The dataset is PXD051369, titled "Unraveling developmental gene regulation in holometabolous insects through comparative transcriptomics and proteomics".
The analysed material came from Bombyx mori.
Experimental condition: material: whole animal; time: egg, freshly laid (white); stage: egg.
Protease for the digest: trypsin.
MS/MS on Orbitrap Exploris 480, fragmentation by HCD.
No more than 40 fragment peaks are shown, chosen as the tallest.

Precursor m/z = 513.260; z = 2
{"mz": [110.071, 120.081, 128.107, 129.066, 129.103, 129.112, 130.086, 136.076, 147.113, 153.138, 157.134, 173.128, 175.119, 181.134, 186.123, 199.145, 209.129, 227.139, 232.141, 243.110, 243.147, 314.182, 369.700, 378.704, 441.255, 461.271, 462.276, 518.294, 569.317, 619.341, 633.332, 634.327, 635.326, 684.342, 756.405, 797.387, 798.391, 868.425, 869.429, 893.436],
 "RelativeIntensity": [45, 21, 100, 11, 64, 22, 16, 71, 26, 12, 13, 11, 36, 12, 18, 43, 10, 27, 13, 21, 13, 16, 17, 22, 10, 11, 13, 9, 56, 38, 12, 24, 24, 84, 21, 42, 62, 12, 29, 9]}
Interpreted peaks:
y6: 684.34
y5: 569.32
immonium H: 110.07
y1: 175.12
immonium R: 129.11
b4: 243.11
b2: 129.07
y3: 441.26
Interpretation: AGGGVDGAIH[Oxidation]R
ID confidence: favoured